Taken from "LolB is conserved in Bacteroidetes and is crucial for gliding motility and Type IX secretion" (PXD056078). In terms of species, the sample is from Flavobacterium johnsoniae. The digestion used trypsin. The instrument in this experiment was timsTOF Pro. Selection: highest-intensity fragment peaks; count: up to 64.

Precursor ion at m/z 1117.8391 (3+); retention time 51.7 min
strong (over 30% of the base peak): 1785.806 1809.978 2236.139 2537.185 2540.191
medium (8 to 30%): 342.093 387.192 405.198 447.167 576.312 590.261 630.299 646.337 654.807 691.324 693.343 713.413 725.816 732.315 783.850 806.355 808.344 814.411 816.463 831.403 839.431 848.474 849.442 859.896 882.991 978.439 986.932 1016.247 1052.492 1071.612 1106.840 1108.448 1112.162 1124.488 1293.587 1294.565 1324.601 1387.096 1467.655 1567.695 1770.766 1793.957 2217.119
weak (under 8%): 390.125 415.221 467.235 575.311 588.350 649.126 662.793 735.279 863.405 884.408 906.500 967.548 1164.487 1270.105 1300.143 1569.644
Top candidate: VGYQFNDNWTVGGEFAVSSSNDETTAGIEEK
Match confidence: 0.90
Modifications: none
Formula: C145H211N37O55
Monoisotopic mass: 3350.4851 Da
Precursor error: +3.1 ppm
Protein match: Outer membrane protein beta-barrel domain-containing protein (SAMN05444388_101417, O30488)
Protein positions: 54-84
Organism: Flavobacterium johnsoniae
Measured neutral mass: 3350.495 Da
Residues whose order the peaks leave open: V1-W9, T10-V11, G12-E14, F15-A16, S20-T25, G27-I28, E29-K31
Fragment ions:
387.192  y3-H2O
405.198  y3
575.311  y5
646.337  y6
691.324  b6-H2O
725.816  y14-NH3(2+)
783.850  y15(2+)
806.355  b7-H2O
831.403  y8-NH3
884.408  y17-NH3(2+)
1112.162  parent-NH3(3+)
1124.488  b9
1293.587  y12
1324.601  b11
1467.655  y14
1567.695  b14
1785.806  b16